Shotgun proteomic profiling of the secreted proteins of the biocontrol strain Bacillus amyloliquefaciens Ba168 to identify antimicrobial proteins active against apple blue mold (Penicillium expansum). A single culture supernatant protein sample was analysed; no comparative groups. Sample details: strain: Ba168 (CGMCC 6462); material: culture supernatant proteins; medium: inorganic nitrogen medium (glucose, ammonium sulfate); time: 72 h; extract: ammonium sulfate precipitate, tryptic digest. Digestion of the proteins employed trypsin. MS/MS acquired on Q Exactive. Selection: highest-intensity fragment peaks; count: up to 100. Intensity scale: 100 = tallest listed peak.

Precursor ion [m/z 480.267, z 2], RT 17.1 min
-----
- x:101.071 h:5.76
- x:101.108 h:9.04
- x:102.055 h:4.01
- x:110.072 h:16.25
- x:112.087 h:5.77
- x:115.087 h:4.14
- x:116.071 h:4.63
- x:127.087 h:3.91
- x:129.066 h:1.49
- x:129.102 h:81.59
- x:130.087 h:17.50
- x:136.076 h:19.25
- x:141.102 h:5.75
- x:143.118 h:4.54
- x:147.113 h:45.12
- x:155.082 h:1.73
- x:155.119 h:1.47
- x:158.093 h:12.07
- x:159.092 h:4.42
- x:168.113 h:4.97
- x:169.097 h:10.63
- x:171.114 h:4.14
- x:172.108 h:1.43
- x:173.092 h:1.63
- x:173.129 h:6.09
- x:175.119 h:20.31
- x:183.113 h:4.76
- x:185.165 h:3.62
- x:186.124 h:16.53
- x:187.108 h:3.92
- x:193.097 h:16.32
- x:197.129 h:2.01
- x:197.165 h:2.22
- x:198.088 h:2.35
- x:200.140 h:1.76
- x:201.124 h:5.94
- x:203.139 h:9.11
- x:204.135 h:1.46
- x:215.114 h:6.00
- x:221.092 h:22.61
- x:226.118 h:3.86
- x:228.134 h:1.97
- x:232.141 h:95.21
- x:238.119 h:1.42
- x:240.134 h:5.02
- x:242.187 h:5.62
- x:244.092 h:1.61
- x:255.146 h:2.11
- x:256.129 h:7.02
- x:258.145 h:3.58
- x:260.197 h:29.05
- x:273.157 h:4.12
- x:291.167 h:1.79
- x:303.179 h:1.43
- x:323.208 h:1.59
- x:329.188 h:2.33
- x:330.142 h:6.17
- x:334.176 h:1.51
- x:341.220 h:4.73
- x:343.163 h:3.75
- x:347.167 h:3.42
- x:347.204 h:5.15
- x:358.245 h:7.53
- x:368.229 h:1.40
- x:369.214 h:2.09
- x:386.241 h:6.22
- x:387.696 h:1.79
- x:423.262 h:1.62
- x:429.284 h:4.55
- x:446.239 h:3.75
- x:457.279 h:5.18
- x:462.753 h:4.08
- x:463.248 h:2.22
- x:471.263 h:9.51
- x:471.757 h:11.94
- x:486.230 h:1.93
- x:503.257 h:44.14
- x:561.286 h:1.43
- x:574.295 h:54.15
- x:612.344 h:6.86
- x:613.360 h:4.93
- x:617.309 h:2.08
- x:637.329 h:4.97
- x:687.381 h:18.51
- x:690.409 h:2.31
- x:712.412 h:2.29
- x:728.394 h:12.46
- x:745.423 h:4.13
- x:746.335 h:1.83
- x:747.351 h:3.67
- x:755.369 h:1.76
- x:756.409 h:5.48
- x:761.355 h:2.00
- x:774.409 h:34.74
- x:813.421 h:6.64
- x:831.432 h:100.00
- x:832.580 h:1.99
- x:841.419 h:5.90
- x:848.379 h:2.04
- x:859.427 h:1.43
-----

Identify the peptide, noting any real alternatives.
  KGSLAGVDGR, 99%

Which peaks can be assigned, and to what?
101.071	internal AG-CO
101.108	a1+
112.087	Imm-R-NH3
129.066	internal AG
158.093	y1-NH3+
168.113	b2-H2O+
169.097	b2-NH3+
173.129	internal SL-CO
175.119	y1+
183.113	internal SL-H2O
186.124	b2+
201.124	internal SL
215.114	y2-NH3+
228.134	internal AGV
232.141	y2+
240.134	internal GSL-H2O
255.146	b3-H2O+
256.129	b3-NH3+
258.145	internal GSL
273.157	b3+
330.142	y3-NH3+
341.220	internal LAGV
343.163	internal AGVD
347.167	y3+
358.245	a4+
368.229	b4-H2O+
369.214	b4-NH3+
386.241	b4+
429.284	a5+
446.239	y4+
457.279	b5+
471.263	prec-H2O++
471.757	prec-NH3++
486.230	y5-NH3+
503.257	y5+
574.295	y6+
613.360	b7+
687.381	y7+
728.394	b8+
774.409	y8+
813.421	y9-H2O+
831.432	y9+

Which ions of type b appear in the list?
b2, b3, b4, b5, b7 and b8.

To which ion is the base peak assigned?
It is y9+ at m/z 831.432: the last 9 residues (GSLAGVDGR), charge 1+.

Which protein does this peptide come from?
Single-stranded DNA-binding protein (ssbA, A0A9Q3LJE1), residues 67 to 76 (other genes whose proteins hold it: 1).